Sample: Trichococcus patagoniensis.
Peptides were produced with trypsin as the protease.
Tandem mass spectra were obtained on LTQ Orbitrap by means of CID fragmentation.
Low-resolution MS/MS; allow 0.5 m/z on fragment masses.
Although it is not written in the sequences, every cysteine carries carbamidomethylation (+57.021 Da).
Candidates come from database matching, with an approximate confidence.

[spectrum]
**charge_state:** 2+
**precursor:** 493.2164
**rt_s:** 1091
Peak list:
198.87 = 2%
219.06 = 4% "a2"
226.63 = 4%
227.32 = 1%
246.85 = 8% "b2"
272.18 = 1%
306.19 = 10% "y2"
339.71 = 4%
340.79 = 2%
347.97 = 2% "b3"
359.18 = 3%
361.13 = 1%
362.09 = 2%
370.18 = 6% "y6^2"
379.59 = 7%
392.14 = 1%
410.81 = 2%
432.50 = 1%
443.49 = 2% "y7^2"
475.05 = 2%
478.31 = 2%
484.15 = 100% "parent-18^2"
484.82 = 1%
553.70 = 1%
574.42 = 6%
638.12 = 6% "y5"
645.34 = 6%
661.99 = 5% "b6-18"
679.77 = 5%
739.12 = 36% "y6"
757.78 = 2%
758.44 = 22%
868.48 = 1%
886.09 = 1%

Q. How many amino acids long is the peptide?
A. The peptide has 8 residues.

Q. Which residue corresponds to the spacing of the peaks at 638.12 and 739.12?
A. gap=101.00; residue=threonine (T); residue mass=101.05

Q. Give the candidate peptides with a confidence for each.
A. VFTCGDMR - confident, 98%